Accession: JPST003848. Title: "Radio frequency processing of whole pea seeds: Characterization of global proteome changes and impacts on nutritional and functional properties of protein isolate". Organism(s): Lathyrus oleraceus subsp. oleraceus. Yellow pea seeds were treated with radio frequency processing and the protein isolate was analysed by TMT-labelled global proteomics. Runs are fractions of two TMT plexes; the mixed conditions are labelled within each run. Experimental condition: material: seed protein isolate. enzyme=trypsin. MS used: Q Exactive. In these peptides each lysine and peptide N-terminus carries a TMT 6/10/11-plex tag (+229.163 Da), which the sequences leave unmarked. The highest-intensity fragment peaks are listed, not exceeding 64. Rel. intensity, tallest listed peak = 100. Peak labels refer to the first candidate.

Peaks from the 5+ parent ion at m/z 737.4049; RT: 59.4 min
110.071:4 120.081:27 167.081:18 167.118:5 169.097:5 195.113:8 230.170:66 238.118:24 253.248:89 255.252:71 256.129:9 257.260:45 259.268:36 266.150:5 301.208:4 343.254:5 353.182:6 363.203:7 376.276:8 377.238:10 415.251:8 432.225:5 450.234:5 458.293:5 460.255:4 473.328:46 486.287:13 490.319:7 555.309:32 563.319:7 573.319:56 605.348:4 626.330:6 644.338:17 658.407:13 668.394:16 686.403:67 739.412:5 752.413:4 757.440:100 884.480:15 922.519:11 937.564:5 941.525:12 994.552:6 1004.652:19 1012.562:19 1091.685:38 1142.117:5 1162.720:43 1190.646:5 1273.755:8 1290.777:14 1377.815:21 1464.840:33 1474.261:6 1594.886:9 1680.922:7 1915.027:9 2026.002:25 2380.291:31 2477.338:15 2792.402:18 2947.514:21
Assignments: [(376.28, "y1 +K"), (473.33, "y2 +P"), (1004.65, "y5 +SSK"), (1091.69, "y6 +S"), (1162.72, "y7 +A"), (1290.78, "y8 +Q"), (1377.82, "y9 +S"), (1464.84, "y10 +S"), (1680.92, "y12 +SE"), (884.48, "y13^2 +S"), (1915.03, "y14 +F"), (1142.12, "y18^2"), (2380.29, "y19 +P"), (1190.65, "y19^2"), (2477.34, "y20 +P"), (301.21, "b1 +A"), (415.25, "b2 +N"), (486.29, "b3 +A"), (573.32, "b4 +S"), (686.40, "b5 +I"), (757.44, "b6 +A"), (941.53, "b8 +PS"), (1012.56, "b9 +A"), (1273.76, "y8-NH3"), (555.31, "b4-H2O"), (668.39, "b5-H2O"), (994.55, "b9-H2O"), (458.29, "a3"), (658.41, "a5"), (167.12, "int PP-CO"), (169.10, "int AP"), (195.11, "int PP"), (238.12, "int APS-H2O"), (256.13, "int APS"), (266.15, "int APP"), (353.18, "int PSAP"), (363.20, "int APPP"), (450.23, "int PSAPP"), (460.26, "int PPPPA"), (563.32, "int PPPASL"), (120.08, "immonium F"), (230.17, "cleaved tag")]
Top hit: ANASIAPSAPPPPPASLFSSESSQASSSKPK
Match probability: 0.99
Modifications: only the fixed ones; Theoretical neutral mass: 3681.9822 Da; Cleavages seen: 22 of 30; Source protein: Adenylyl cyclase-associated protein (KIW84_074285, A0A9D5A099); Precursor neutral mass: 3681.988 Da; Residues whose order the peaks leave open: P7-S8, P14-L17, S20-E21, S27-K29